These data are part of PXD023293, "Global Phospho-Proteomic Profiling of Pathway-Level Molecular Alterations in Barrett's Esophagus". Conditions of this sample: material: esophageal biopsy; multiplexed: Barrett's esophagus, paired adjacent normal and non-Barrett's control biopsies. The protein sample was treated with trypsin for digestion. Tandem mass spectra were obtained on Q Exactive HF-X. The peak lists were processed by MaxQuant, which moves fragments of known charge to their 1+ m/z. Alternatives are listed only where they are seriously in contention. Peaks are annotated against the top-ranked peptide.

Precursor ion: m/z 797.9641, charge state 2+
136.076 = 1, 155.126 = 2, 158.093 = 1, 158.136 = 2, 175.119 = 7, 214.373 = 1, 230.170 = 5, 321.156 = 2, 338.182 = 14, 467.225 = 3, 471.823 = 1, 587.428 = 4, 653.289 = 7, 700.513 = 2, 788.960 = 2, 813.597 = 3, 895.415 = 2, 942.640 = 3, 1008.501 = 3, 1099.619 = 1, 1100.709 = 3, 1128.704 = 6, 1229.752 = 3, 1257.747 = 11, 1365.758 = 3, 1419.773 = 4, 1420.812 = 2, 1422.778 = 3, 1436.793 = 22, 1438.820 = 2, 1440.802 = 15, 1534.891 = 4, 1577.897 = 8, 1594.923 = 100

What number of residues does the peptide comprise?
Its length is 9 residues.

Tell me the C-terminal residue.
It is arginine (R).

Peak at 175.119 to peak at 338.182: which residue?
Peak-to-peak difference 163.063; matches tyrosine (Y), residue mass 163.063.

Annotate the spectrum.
{"175.119": "y1+", "338.182": "y2+", "467.225": "y3+", "653.289": "y5+", "895.415": "y7+", "1008.501": "y8+", "587.428": "b1+", "700.513": "b2+", "813.597": "b3+", "942.640": "b4+", "471.823": "b4++", "1128.704": "b6+", "1257.747": "b7+", "1420.812": "b8+", "158.093": "y1-NH3+", "321.156": "y2-NH3+", "1100.709": "a6+", "1229.752": "a7+", "788.960": "prec-H2O++", "1594.923": "prec+", "136.076": "Imm-Y", "230.170": "cleaved tag"}

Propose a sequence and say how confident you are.
(tmt)-K(tmt)LLEGEEYR
Posterior probability: 99%

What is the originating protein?
Keratin, type II cytoskeletal 3 (KRT3, P12035), residues 504 to 512 (not unique: other genes encoding it, 1).

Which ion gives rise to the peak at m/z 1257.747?
Assignment for m/z 1257.747: b7+, i.e. the first 7 residues (KLLEGEE), charge 1+.

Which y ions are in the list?
y1, y2, y3, y5, y7 and y8.

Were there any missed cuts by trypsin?
1 found, after K1.